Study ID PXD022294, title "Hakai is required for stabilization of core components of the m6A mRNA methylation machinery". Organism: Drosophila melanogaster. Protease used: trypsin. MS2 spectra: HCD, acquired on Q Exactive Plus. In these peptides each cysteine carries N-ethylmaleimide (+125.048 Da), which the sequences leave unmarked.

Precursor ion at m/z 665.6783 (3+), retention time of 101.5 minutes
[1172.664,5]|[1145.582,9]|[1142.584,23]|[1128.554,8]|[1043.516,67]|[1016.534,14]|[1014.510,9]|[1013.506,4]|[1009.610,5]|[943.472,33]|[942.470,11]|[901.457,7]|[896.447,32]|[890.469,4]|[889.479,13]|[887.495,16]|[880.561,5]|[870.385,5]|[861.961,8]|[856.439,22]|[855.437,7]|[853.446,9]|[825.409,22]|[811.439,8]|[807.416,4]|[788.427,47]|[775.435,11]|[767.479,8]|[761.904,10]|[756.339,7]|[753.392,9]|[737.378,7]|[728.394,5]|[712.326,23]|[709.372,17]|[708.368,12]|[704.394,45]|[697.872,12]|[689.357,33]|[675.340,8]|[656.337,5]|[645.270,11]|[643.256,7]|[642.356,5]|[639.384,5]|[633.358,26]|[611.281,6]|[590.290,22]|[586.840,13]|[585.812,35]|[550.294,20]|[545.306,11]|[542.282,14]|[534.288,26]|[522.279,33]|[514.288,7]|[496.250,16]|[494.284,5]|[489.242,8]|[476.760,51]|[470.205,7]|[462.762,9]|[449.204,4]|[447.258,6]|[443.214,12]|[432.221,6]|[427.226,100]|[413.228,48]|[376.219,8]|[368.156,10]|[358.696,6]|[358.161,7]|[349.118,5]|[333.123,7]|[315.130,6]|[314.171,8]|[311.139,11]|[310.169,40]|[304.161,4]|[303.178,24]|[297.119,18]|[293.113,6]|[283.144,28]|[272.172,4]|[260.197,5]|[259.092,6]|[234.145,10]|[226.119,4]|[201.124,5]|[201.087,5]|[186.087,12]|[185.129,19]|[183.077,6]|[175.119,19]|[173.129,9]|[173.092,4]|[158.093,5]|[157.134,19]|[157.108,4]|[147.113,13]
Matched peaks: 427.226 b7 2+ | 1043.516 y9 | 476.760 b8 2+ | 310.169 b5 2+ | 585.812 b10 2+ | 522.279 b4 | 896.447 y8 | 712.326 y6 | 1142.584 y10 | 825.409 y7 | 550.294 b9 2+ | 175.119 y1 | 496.250 y4 | 853.446 b7 | 737.378 y13 2+ | 358.696 b6 2+ | 611.281 y5 | 158.093 y1-NH3 | 494.284 a4 | 642.356 b11 2+ | 157.108 y1-H2O
Rank 1: RHEVPPHVFAITDSAYR, confident
Mods: none; Chemical formula: C90H135N27O25; Calculated monoisotopic mass: 1994.0122 Da; Precursor error: +0.4 ppm; Share of listed intensity explained: 36%; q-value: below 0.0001; Residues the ladder does not order: R1-V4, S14-Y16